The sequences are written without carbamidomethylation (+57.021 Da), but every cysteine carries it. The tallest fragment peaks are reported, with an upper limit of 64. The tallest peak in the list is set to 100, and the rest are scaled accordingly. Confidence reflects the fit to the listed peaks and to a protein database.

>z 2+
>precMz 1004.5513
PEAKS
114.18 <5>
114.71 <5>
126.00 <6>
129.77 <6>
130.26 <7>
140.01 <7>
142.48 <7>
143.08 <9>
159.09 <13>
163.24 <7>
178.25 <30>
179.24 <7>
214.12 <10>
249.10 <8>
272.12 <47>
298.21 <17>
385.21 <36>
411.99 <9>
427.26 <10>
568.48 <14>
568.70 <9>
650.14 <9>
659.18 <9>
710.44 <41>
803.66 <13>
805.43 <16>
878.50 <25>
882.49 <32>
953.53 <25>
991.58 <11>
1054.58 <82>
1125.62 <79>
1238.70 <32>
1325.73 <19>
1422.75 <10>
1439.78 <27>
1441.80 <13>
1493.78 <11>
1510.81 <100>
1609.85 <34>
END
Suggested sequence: AAELIANSLATAGDGLIELR[Label:13C(6)15N(4)]
Assignment confidence: secure
Theoretical neutral mass: 2007.0876 Da; Share of listed intensity explained: 67%; Species: Homo sapiens
Peak annotations:
298.21,y2 +LR[Label:13C(6)15N(4)]
427.26,y3 +E
710.44,y6 +GLI
882.49,y8 +GD
953.53,y9 +A
1054.58,y10 +T
1125.62,y11 +A
1238.70,y12 +L
1325.73,y13 +S
1439.78,y14 +N
1510.81,y15 +A
143.08,b2 +AA
272.12,b3 +E
385.21,b4 +L
1422.75,y14-NH3
1493.78,y15-NH3

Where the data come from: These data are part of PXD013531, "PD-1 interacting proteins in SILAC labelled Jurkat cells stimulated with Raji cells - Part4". Sample organism: Homo sapiens. Experimental condition: strain: Jurkat T cells with heavy-labelled Raji B cells; material: PD-1-OST affinity-purified complexes from cell lysate; extract: Strep-Tactin affinity purification. Digestion protease: trypsin. The instrument was Orbitrap Fusion Lumos. Where isotope peaks gave a fragment's charge, it was converted to its singly charged m/z.